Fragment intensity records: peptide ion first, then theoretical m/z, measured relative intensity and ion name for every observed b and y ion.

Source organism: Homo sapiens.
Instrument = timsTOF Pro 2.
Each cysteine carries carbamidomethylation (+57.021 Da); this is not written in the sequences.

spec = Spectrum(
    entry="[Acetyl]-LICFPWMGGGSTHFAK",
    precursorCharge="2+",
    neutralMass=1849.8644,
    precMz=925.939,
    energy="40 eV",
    productMz=[576.2850,603.3250,690.3569,747.3784,804.3999,1047.4790,1104.5005,1161.5220,1422.6624],
    i=[47,100,81,91,28,26,83,51,63],
    assignment=["b4","y5","y6","y7","y8","b8","b9","b10","y13"]
)

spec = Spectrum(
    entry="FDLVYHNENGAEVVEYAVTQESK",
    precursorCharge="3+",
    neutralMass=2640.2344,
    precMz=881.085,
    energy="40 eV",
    productMz=[263.1026,363.1874,445.2138,463.2349,491.2460,592.2937,691.3459,691.3621,695.3071,744.8413,762.3992,794.3755,925.4625,1018.4629,1054.5051,1153.5735,1252.6420,1260.5643,1389.6069,1488.6754],
    i=[53,27,50,58,38,36,41,25,62,66,100,67,91,59,83,55,61,45,34,38],
    assignment=["b2","y3","b7^2+","y8^2+","y4","y5","y12^2+","y6","b12^2+","b13^2+","y7","b14^2+","y8","b8","y9","y10","y11","b11","b12","b13"]
)

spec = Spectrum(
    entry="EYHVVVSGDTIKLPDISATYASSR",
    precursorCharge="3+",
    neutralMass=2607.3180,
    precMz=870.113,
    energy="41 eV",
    productMz=[727.3774,755.3682,827.4278,842.4003,871.4308,927.4858,955.4843],
    i=[35,60,83,64,100,73,37],
    assignment=["b6","y7","b15^2+","y8","b8","b17^2+","y9"]
)

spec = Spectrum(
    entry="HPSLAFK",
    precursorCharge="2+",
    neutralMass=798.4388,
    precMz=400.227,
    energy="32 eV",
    productMz=[235.1190,294.1812,365.2183,435.2350,506.2722,565.3344,662.3872],
    i=[100,50,38,58,59,21,47],
    assignment=["b2","y2","y3","b4","b5","y5","y6"]
)

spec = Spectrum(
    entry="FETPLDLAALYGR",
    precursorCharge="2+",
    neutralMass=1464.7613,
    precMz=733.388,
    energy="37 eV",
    productMz=[277.1183,378.1660,395.2037,475.2187,508.2878,579.3250,650.3621,703.3297,763.4461,816.4138,878.4730,958.4880,991.5571,1088.6099,1189.6576],
    i=[45,31,21,42,48,56,100,36,58,7,27,34,31,16,7],
    assignment=["b2","b3","y3","b4","y4","y5","y6","b6","y7","b7","y8","b9","y9","y10","y11"]
)

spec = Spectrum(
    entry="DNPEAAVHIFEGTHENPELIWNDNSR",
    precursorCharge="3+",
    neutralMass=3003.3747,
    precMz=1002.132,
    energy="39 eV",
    productMz=[791.3431,834.3741,881.3950,891.4137,904.4271,1029.4692,1154.5406,1200.5664,1243.6066,1388.1597],
    i=[100,72,48,98,10,42,44,61,30,73],
    assignment=["y6","b8","b16^2+","y15^2+","y7","y17^2+","y19^2+","b21^2+","y10","y24^2+"]
)

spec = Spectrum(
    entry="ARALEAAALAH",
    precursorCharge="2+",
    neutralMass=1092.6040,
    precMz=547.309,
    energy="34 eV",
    productMz=[227.1139,299.1826,340.1979,411.2350,482.2722,553.3093,866.4730],
    i=[11,44,71,56,65,100,65],
    assignment=["y2","b3","y3","y4","y5","y6","y9"]
)

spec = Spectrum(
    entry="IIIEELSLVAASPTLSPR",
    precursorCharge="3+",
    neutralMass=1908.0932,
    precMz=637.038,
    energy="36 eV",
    productMz=[227.1754,335.6978,340.2595,359.2037,469.3021,472.2878,573.3355,598.3447,670.3882,711.4287,757.4203,798.4608,828.4574,899.4945,911.5448,998.5629,1010.6132],
    i=[100,98,65,41,46,63,91,92,73,45,66,36,51,61,20,54,33],
    assignment=["b2","y6^2+","b3","y3","b4","y4","y5","b5","y6","b6","y7","b7","y8","y9","b8","y10","b9"]
)

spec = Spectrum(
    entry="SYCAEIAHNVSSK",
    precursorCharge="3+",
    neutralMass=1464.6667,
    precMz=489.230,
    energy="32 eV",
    productMz=[234.1448,321.1768,336.1772,371.6957,420.2453,428.2378,528.2776,534.2882,573.2559,608.2930,671.3471,742.3842,855.4683,984.5109],
    i=[71,48,100,41,33,31,39,63,29,35,76,33,38,29],
    assignment=["y2","y3","y6^2+","y7^2+","y4","y8^2+","y10^2+","y5","b10^2+","y11^2+","y6","y7","y8","y9"]
)

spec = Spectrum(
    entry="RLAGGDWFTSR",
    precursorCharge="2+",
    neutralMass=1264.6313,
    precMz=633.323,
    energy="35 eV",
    productMz=[455.2725,570.2994,696.3464,756.3787,811.3734,868.3948,903.4471,925.4163,996.4534,1004.4948,1091.5269,1109.5375],
    i=[47,100,76,95,36,23,85,21,64,31,7,22],
    assignment=["b5","b6","y5","b7","y6","y7","b8","y8","y9","b9","b10","y10"]
)

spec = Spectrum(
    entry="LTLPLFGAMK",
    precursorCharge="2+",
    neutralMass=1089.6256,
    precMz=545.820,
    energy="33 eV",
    productMz=[349.1904,406.2119,425.2758,553.2803,666.3643,763.4171,876.5012],
    i=[12,100,40,21,95,86,68],
    assignment=["y3","y4","b4","y5","y6","y7","y8"]
)

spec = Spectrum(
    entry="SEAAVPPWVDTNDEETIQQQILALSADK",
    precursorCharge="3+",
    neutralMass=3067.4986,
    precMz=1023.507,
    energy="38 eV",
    productMz=[288.1190,359.1561,420.2089,458.2245,533.2930,604.3301,607.8406,664.3826,717.4141,830.4982,838.4094,937.4778,958.5568,1052.5048,1086.6154,1214.6740,1306.1479],
    i=[30,62,24,55,34,42,60,57,5,33,28,29,24,22,25,5,100],
    assignment=["b3","b4","y4","b5","y5","y6","y11^2+","y12^2+","y7","y8","b8","b9","y9","b10","y10","y11","y23^2+"]
)

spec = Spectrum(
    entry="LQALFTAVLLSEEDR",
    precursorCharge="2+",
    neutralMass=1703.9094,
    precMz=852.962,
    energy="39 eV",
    productMz=[313.1870,426.2711,635.2631,674.3872,745.4243,748.3472,844.4927,861.4312,957.5768,960.4996,1031.5367,1070.6609,1132.5845,1279.6528,1463.7740],
    i=[76,23,93,100,81,65,51,50,84,43,50,64,76,31,50],
    assignment=["b3","b4","y5","b6","b7","y6","b8","y7","b9","y8","y9","b10","y10","y11","y13"]
)